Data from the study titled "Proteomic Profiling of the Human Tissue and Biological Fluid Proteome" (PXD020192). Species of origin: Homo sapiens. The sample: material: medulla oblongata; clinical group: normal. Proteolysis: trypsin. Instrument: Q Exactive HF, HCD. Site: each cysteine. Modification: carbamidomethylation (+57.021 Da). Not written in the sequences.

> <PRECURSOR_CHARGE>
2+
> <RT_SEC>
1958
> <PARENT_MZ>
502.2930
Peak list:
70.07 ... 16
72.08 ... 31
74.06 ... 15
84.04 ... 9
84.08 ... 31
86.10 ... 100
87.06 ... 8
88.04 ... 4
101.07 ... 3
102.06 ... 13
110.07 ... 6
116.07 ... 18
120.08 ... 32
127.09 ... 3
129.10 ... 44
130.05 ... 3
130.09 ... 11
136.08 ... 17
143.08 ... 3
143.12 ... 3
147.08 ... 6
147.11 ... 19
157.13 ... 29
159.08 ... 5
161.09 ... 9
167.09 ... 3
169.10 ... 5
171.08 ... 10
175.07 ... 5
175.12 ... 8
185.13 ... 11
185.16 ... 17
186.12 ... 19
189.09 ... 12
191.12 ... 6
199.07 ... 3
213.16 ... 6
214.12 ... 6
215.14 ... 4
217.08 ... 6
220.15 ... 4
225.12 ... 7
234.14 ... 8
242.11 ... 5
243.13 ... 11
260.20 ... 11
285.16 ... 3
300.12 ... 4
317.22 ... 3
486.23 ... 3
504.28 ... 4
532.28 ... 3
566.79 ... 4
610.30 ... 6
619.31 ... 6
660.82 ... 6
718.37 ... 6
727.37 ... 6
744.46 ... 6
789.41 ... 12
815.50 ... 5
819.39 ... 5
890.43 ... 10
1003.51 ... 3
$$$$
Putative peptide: TSASAVAVGLK
How sure: 0.80
Observed mass: 1002.571 Da
Peak labels: Imm-V 72.08, a1 74.06, Imm-K-NH3 84.08, Imm-L/I 86.10, y1-H2O 129.10, y1-NH3 130.09, y1 147.11, a2 161.09, b2-H2O 171.08, b2 189.09, b3-H2O 242.11, y2 260.20, y3 317.22, y8 744.46, y9 815.50